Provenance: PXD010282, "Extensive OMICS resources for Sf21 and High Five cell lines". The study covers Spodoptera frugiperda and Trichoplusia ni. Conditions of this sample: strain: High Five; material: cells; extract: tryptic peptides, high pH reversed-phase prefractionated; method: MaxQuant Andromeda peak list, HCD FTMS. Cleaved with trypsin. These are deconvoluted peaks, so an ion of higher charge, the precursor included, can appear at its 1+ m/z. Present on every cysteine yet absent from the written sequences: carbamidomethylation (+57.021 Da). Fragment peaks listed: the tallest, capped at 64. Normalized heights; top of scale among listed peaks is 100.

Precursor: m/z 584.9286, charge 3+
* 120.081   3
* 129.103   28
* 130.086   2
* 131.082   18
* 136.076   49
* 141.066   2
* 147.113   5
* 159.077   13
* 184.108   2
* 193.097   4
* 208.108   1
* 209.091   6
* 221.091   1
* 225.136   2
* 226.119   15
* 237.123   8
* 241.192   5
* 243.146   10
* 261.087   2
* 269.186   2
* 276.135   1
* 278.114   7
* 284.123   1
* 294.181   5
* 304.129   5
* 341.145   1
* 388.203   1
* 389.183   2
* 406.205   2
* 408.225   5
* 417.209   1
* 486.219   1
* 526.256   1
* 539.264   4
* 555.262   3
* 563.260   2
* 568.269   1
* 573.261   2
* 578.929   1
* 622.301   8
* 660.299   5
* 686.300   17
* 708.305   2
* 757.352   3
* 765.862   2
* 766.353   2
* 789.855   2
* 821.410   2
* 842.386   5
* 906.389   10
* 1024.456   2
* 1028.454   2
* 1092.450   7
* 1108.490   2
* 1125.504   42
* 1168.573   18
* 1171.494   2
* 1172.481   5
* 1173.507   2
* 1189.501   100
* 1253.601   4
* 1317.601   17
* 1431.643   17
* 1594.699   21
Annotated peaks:
  147.113 y1
  294.181 y2
  408.225 y3
  539.264 y4
  686.300 y5
  906.389 y7
  1092.450 y9
  1189.501 y10
  1317.601 y11
  1431.643 y12
  1594.699 y13
  159.077 b2
  129.103 y1-H2O
  130.086 y1-NH3
  622.301 y5-CH4SO
  842.386 y7-CH4SO
  1028.454 y9-CH4SO
  1125.504 y10-CH4SO
  1171.494 y10-H2O
  1172.481 y10-NH3
  1253.601 y11-CH4SO
  141.066 b2-H2O
  304.129 b3-H2O
  131.082 a2
  578.929 p-H2O(3+)
  193.097 int. GY-CO
  221.091 int. GY
  243.146 int. NK
  278.114 int. YN
  284.123 int. PGE
  341.145 int. PGEG
  406.205 int. YNK
  120.081 immonium F
  136.076 immonium Y
Rank 1: GTYNKPGEGYM(ox)MNFK - 0.70; else GTYNKPGEGYMM(ox)NFK - 0.30
The fragments leave the site open.
Protein's organism: Trichoplusia ni | Measured neutral mass: 1751.764 Da